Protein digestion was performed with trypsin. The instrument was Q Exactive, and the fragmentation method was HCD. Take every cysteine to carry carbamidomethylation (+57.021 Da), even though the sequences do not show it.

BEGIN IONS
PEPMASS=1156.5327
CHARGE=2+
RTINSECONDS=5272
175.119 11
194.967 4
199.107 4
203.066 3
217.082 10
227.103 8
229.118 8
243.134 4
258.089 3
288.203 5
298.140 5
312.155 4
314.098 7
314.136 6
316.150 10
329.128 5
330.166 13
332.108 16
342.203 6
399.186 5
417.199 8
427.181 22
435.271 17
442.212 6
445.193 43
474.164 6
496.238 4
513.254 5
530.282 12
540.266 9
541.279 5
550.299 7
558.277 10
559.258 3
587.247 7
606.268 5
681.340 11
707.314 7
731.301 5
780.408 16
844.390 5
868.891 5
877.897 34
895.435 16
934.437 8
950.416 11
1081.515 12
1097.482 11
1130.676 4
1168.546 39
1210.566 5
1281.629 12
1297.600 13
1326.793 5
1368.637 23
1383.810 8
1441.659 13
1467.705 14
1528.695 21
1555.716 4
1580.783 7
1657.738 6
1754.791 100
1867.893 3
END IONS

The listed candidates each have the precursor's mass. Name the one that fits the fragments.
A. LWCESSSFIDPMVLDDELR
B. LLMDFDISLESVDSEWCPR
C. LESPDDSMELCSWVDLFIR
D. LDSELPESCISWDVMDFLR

Best fit: D
Count the b and y ions that match: 2 for A, 1 for B, 5 for C and 20 for D.

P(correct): 99%
Explained peaks: y1 = 175.119 | y2 = 288.203 | y3 = 435.271 | y4 = 550.299 | y5 = 681.340 | y6 = 780.408 | y7 = 895.435 | y8 = 1081.515 | y9 = 1168.546 | y10 = 1281.629 | y11 = 1441.659 | y12 = 1528.695 | y13 = 1657.738 | y14 = 1754.791 | y14²⁺ = 877.897 | y15²⁺ = 934.437 | b2 = 229.118 | b3 = 316.150 | b4 = 445.193 | b5 = 558.277 | y14-H2O²⁺ = 868.891 | b3-H2O = 298.140 | b4-H2O = 427.181 | b5-H2O = 540.266 | a4 = 417.199 | a5 = 530.282 | int. PE-CO = 199.107 | int. DS = 203.066 | int. SE = 217.082 | int. PE = 227.103 | int. EL = 243.134 | int. SEL-H2O = 312.155 | int. DSE-H2O = 314.098 | int. PES = 314.136 | int. SEL = 330.166 | int. DSE = 332.108 | int. PESC = 474.164 | int. PESCI = 587.247
Looks chimeric with: LSDSPCALVASLFGWTGNMER (2+), giving y5 = 606.268 | y6 = 707.314 | b7 = 731.301 | b8 = 844.390 | y8 = 950.416 | y9 = 1097.482 | y10 = 1210.566 | y11 = 1297.600 | y12 = 1368.637 | y13 = 1467.705 | y14 = 1580.783